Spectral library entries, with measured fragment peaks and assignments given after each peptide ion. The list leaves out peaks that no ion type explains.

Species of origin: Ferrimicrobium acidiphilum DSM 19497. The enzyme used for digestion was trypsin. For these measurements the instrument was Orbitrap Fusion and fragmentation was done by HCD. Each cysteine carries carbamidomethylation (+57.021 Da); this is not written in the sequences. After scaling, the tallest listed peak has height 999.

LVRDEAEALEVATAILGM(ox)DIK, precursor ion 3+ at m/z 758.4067
260.197  68 (y2)
442.727  195 (b8^2)
499.270  210 (b9^2)
515.280  147 (y5-CH4SO)
522.259  104 (y4)
563.791  654 (b10^2)
579.281  978 (y5)
613.325  417 (b5)
628.364  130 (y6-CH4SO)
648.845  168 (b12^2)
690.363  352 (b13-H2O^2)
692.365  489 (y6)
699.367  90 (b13^2)
699.869  125 (b13^2 iso1)
725.881  315 (b14-H2O^2)
741.448  140 (y7-CH4SO)
752.404  128 (precursor-H2O^3)
805.450  551 (y7)
812.488  72 (y8-CH4SO)
813.415  256 (b7)
876.489  396 (y8)
884.449  578 (b8)
913.535  132 (y9-CH4SO)
977.535  564 (y9)
997.533  363 (b9)
1030.558  91 (y10-H2O)
1048.572  360 (y10)
1126.575  999 (b10)
1147.640  131 (y11)
1225.644  180 (b11)
1296.678  138 (b12)
ID confidence: very strong

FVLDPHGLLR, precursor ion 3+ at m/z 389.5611
110.071  87 (imm H)
120.081  999 (imm F)
175.119  95 (y1)
185.165  70 (int. VL-CO)
201.124  51 (int. LD-CO)
207.124  71 (int. PH-CO)
213.160  37 (int. VL)
219.149  715 (a2)
229.119  45 (int. LD)
235.119  214 (int. PH)
247.144  186 (b2)
271.177  24 (y2-NH3)
288.204  36 (y2)
298.188  725 (y5^2)
328.187  39 (int. VLD)
346.714  803 (y6^2)
401.288  42 (y3)
404.228  65 (y7^2)
441.284  15 (y4-NH3)
458.309  721 (y4)
460.770  78 (y8^2)
475.257  16 (b4)
510.304  25 (y9^2)
518.311  21 (int. PHGLL)
578.343  15 (y5-NH3)
595.369  309 (y5)
692.421  425 (y6)
807.448  86 (y7)
ID confidence: very strong